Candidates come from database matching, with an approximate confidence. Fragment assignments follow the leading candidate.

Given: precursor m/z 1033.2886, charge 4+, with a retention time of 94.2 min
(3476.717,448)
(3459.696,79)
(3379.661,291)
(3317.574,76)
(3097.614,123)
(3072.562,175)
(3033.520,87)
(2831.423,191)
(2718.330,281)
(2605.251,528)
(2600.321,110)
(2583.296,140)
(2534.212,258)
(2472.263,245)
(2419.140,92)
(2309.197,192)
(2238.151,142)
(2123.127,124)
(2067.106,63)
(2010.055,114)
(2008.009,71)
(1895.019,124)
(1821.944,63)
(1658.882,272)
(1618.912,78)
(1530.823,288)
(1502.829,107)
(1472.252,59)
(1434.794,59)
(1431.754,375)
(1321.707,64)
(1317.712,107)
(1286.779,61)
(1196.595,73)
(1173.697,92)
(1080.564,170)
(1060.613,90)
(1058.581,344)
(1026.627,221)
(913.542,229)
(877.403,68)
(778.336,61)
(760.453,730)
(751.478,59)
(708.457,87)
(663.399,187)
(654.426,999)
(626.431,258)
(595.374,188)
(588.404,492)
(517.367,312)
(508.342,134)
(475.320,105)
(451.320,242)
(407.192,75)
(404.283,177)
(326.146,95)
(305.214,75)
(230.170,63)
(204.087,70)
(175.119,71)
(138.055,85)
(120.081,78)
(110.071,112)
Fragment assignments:
* 451.320 = y1 +K(tmtpro)
* 663.399 = y3 +PD
* 760.453 = y4 +P
* 1058.581 = y7 +PSN
* 1895.019 = y14
* 2010.055 = y15 +D
* 2123.127 = y16 +L
* 2238.151 = y17 +D
* 2309.197 = y18 +A
* 2472.263 = y19 +Y
* 2600.321 = y20 +Q
* 3379.661 = y27
* 3476.717 = y28 +P
* 404.283 = b1 +(tmtpro)-V
* 517.367 = b2 +L
* 654.426 = b3 +H
* 751.478 = b4 +P
* 1060.613 = b7 +PPD
* 1317.712 = b9 +QE
* 1431.754 = b10 +N
* 1530.823 = b11 +V
* 1658.882 = b12 +Q
* 1821.944 = b13 +Y
* 2008.009 = b15 +AD
* 2534.212 = b19
* 2605.251 = b20 +A
* 2718.330 = b21 +I
* 2831.423 = b22 +L
* 3072.562 = b24 +LQ
* 2583.296 = y20-NH3
* 3459.696 = y28-NH3
* 626.431 = a3
* 1502.829 = a11
* 407.192 = int(PPPD)
* 110.071 = imm H
* 120.081 = imm F
* 305.214 = whole tag
Ranked matches:
#1 (tmtpro)-VLHPPPDQENVQYADLDFEAILLQPSNPPDK(tmtpro) and a sodium ion in place of a proton (+21.982 Da), position not fixed by the fragments (90%)
Organism: Rattus norvegicus

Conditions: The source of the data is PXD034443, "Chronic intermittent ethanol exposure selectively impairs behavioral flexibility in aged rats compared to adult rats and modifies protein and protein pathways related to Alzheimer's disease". Derived from Rattus norvegicus. Recorded for this sample: material: hippocampus; time: aged (70 weeks old at start); tmt mix: ethanol gavage and water gavage rats; fraction: 23. Digestion of the proteins employed trypsin. The instrument in this experiment was Q Exactive HF.